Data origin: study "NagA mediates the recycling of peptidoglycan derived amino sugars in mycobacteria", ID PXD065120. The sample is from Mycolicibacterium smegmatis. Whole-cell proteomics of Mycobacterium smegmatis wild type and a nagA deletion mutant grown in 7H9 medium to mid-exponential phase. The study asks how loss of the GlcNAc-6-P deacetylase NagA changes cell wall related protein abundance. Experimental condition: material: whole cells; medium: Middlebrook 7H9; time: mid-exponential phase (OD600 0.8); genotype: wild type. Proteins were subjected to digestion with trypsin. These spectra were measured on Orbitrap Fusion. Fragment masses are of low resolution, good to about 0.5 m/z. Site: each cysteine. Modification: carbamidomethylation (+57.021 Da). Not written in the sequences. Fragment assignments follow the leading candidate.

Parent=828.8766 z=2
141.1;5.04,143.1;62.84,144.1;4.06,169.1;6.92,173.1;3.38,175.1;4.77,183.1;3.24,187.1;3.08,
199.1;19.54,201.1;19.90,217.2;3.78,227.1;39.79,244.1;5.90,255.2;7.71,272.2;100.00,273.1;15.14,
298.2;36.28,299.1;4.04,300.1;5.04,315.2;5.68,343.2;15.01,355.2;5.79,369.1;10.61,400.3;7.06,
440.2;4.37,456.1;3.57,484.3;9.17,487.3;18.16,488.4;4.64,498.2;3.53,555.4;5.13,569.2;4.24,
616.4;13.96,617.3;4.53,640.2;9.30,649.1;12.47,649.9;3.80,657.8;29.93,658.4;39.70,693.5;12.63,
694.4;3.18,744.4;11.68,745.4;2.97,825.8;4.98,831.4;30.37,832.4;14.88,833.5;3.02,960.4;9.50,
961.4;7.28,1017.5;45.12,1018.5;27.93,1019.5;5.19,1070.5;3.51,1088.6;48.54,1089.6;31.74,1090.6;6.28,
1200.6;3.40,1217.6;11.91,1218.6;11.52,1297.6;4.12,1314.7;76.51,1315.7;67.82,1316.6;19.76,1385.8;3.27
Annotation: 175.1 y1 +R; 400.3 y3 +QP; 487.3 y4 +S; 616.4 y5 +E; 744.4 y6 +Q; 831.4 y7 +S; 960.4 y8 +E; 1017.5 y9 +G; 1088.6 y10 +A; 1217.6 y11 +E; 1314.7 y12 +P; 657.8 y12 2+; 693.5 y13 2+ +A; 143.1 b2 +AA; 343.2 b4 +EA; 440.2 b5 +P; 569.2 b6 +E; 640.2 b7 +A; 255.2 y2-NH3; 1070.5 y10-H2O; 1200.6 y11-NH3; 1297.6 y12-NH3; 649.1 y12-H2O 2+; 244.1 a3; 315.2 a4; 272.2 y2 or b3; 488.4 y4 M+1; 617.3 y5 M+1; 745.4 y6 M+1; 832.4 y7 M+1; 961.4 y8 M+1; 1018.5 y9 M+1; 1089.6 y10 M+1; 1218.6 y11 M+1; 1315.7 y12 M+1
Potential peptides:
- AAEAPEAGESQESQPR: 99%
PTMs: none; Molecular formula: C66H105N21O29; Calculated monoisotopic mass: 1655.7387 Da; Error: -0.0 ppm; Backbone bonds with an ion: 13 of 15; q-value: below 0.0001; From protein: Transcription termination factor Rho (rho, I7G6F1); Position in protein: 193-208; Species: Mycolicibacterium smegmatis